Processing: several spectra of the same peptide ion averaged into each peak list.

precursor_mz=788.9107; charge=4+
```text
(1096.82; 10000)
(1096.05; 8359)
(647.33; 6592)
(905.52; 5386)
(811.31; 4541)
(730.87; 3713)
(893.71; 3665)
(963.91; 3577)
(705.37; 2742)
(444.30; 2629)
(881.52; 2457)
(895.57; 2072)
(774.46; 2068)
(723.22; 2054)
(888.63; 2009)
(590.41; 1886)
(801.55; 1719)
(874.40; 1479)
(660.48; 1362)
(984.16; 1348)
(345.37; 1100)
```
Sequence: [iTRAQ8plex]-LIC[Carbamidomethyl]TIGPATC[Carbamidomethyl]GFEQLEALAVGGMNVAR
Conf.: 0.90
Mods: an iTRAQ 8-plex tag on the N-terminus, carbamidomethylation on C3 and carbamidomethylation on C10 | Calculated mass: 3151.6135 Da | Matched intensity: 41% | Cleavages seen: 7 of 26
Explained peaks:
```text
(1096.82; 10000) [?]
(1096.05; 8359) [y21^2]
(647.33; 6592) [y6]
(905.52; 5386) [b5]
(811.31; 4541) [?]
(730.87; 3713) [?]
(893.71; 3665) [?]
(963.91; 3577) [?]
(705.37; 2742) [?]
(444.30; 2629) [?]
(881.52; 2457) [y17^2]
(895.57; 2072) [?]
(774.46; 2068) [b4-18]
(723.22; 2054) [?]
(888.63; 2009) [?]
(590.41; 1886) [y5]
(801.55; 1719) [?]
(874.40; 1479) [y9]
(660.48; 1362) [?]
(984.16; 1348) [?]
(345.37; 1100) [y3]
```

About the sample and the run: The biological material was derived from Arabidopsis thaliana. Method used for fragmentation: CID. Low-resolution MS/MS; allow 0.5 m/z on fragment masses.